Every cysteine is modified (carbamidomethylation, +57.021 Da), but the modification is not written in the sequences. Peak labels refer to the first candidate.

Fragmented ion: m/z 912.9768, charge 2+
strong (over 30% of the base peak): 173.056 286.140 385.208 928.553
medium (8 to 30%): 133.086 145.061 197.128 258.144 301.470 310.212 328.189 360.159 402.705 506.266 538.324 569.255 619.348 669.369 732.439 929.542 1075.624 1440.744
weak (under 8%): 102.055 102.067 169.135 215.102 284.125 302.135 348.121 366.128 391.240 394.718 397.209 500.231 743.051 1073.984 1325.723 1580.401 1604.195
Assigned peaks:
  391.240 y3 +MIK
  506.266 y4 +D
  619.348 y5 +L
  732.439 y6 +I
  928.553 y8 +PV
  1075.624 y9 +F
  1325.723 y11 +SY
  1440.744 y12 +D
  173.056 b1 +[Carbamyl]-E
  286.140 b2 +I
  385.208 b3 +V
  500.231 b4 +D
  569.255 b5-H2O
  145.061 a1
  258.144 a2
  169.135 internal PV-CO
  197.128 internal PV
  215.102 internal VD
  284.125 internal VDS-H2O
  302.135 internal VDS
  310.212 internal PVI
  328.189 internal IVD
  348.121 internal DSY-H2O
  360.159 internal LDM
  366.128 internal DSY
  538.324 internal PVILD
  669.369 internal PVILDM
  102.055 immonium E
Interpretation: [Carbamyl]-EIVDSYFPVILDMIK
Estimated probability: 0.90
Modifications: carbamylation on the N-terminus
Formula: C85H133N17O25S
Share of listed intensity explained: 82%
Backbone bonds with an ion: 10 of 14
Measured neutral mass: 1823.939 Da
Order not shown by the fragments: S5-Y6, P8-V9, M13-K15

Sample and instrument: The biological material was derived from Sus scrofa domesticus. Digestion of the proteins employed trypsin. Instrument = Q Exactive HF; fragmentation = HCD.